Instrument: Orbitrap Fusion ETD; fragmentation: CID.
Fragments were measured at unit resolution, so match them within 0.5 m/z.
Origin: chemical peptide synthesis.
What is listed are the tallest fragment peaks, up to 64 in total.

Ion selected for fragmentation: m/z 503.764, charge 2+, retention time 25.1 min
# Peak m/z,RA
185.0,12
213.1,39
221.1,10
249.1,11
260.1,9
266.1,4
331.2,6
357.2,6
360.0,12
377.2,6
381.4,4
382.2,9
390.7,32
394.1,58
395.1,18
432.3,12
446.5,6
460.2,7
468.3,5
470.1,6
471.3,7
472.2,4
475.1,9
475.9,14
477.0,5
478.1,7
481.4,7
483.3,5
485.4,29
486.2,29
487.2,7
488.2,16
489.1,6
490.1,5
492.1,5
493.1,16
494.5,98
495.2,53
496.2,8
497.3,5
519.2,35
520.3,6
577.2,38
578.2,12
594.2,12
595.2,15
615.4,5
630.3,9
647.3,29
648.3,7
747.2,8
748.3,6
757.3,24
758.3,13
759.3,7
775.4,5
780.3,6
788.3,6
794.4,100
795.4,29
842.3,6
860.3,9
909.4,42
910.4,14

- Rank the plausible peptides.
  PDFQSTALK
Certainty: very strong, 99%
Could also be: none

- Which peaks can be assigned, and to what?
  185.0 a2 | 213.1 b2 | 260.1 y2 | 331.2 y3 | 360.0 b3 | 432.3 y4 | 460.2 a4 | 470.1 b4-H2O | 488.2 b4 | 489.1 b4 iso1 | 494.5 parent-H2O^2 | 519.2 y5 | 520.3 y5 iso1 | 630.3 y6-NH3 | 647.3 y6 | 747.2 b7 | 794.4 y7 | 795.4 y7 iso1 | 842.3 b8-H2O | 860.3 b8 | 909.4 y8 | 910.4 y8 iso1

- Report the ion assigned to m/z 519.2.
  At m/z 519.2 the ion is y5, which denotes the last 5 residues (STALK), charge 1+.